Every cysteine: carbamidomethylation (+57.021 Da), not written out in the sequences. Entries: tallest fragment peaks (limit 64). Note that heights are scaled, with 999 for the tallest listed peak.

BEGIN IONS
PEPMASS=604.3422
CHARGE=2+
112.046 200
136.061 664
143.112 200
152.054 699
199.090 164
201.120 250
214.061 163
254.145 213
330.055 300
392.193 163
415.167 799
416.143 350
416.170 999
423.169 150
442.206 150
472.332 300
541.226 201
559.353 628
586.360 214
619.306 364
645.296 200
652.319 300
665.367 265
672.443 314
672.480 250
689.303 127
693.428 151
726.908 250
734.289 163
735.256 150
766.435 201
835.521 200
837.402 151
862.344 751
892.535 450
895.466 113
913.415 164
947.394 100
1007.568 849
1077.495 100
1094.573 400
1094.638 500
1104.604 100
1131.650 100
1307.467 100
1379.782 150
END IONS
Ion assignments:
201.120,b2
472.332,y4
559.353,y5
672.443,y6
892.535,y8
1007.568,y9
1094.573,y10
Ranking:
  ISDGYISALLR (very high)
Molecular formula: C54H90N14O17; Explained intensity: 23%; Protein match: Cytosol aminopeptidase (pepA, P68768); Measured neutral mass: 1206.670 Da; Stretches of unproven order: G4-Y5, A8-R11

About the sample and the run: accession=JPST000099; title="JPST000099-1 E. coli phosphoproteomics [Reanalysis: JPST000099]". Source organism: Escherichia coli. Sample details: extract: phosphopeptide enrichment. Protease: trypsin. Acquired on TripleTOF 5600.